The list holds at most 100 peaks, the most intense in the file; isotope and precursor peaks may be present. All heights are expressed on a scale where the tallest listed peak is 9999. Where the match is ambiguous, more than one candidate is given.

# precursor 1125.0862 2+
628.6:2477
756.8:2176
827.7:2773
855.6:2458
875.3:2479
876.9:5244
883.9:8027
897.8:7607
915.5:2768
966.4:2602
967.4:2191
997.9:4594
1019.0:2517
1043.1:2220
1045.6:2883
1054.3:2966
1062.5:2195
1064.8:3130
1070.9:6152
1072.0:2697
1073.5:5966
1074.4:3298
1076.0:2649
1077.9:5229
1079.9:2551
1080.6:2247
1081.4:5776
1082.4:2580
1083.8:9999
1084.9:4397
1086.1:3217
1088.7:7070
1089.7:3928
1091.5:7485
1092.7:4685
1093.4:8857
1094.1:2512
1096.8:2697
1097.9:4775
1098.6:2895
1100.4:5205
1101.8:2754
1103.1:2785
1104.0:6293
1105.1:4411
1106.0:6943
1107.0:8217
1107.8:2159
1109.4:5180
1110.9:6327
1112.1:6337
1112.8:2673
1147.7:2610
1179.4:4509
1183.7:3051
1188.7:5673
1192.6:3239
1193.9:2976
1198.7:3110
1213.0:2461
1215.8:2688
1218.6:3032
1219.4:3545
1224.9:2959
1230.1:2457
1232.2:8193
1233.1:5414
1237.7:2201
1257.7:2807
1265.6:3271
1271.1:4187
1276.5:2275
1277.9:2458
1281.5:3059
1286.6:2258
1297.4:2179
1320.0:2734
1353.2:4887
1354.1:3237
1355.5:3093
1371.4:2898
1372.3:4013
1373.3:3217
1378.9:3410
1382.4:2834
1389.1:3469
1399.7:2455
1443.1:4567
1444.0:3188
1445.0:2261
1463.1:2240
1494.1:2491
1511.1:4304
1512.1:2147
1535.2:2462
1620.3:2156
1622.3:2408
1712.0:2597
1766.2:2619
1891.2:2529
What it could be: {"AALIDGPTGTQM[Oxidation]SYAQLGVAIR": "90%"}
Modifications: oxidation on M12
Calculated monoisotopic mass: 2248.1522 Da
Explained intensity: 3%
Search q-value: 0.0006
Residues whose order the peaks leave open: L3-Q11, M12-Y14, A15-Q16, L17-R22
Ions assigned:
628.6: y6
827.7: y8
1224.9: y11
1054.3: y20(2+)

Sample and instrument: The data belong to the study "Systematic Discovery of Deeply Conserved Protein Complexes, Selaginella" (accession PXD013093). Derived from Selaginella moellendorffii. The sample: run type: fraction series; material: green tissue; extract: native protein extract, size exclusion chromatography; fraction: SEC fraction 23. Peptides were produced with trypsin as the protease. Data were collected on Orbitrap Fusion Lumos. Fragments were measured at unit resolution, so match them within 0.5 m/z.